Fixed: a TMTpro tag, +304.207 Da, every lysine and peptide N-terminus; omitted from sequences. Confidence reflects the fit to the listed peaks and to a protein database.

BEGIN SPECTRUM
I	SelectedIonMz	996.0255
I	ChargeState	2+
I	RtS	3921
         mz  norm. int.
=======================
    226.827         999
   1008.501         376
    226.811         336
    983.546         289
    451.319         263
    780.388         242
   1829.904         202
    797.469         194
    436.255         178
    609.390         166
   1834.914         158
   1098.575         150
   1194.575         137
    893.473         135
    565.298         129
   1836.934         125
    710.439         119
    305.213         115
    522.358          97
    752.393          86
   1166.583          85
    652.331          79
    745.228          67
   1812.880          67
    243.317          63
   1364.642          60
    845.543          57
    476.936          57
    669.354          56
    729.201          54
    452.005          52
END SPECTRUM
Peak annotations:
- y1 +K, 451.319
- y2 +A, 522.358
- y3 +S, 609.390
- y4 +T, 710.439
- y5 +S, 797.469
- y6 +W, 983.546
- y7 +D, 1098.575
- b1 +M, 436.255
- b2 +E, 565.298
- b3 +S, 652.331
- b4 +Q, 780.388
- b5 +I, 893.473
- b6 +D, 1008.501
- b7 +W, 1194.575
- b9-18, 1364.642
- a4, 752.393
- a7, 1166.583
- whole tag, 305.213
Matches:
  MESQIDWSTSAK: confident, 99%
Modified residues: only the fixed ones
Formula: C74[13C]14H141N17[15N]4O28S
Precursor error: +1.9 ppm
Bonds covered: 11 of 11
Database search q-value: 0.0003
Protein match: Methionyl-tRNA formyltransferase (fmt, Q6MJL7)
Position in protein: 212-223
Organism: Bdellovibrio bacteriovorus

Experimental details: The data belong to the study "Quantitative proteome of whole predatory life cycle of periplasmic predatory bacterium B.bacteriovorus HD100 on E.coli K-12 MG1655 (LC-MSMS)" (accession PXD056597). Sample origin: Bdellovibrio bacteriovorus HD100. Cell pellets boiled in SDS/DTT, SP3 cleanup, trypsin digestion, TMTpro 18-plex labelling with pooled reference, high-pH reversed-phase prefractionation into 9 pools, nano-LC C18 DDA on Orbitrap with HCD. Experimental condition: strain: HD100 and K-12 MG1655; material: cell pellet; genotype: wild type; medium: Ca/HEPES buffer. The proteins were cleaved with trypsin. Instrument | Orbitrap Fusion Lumos.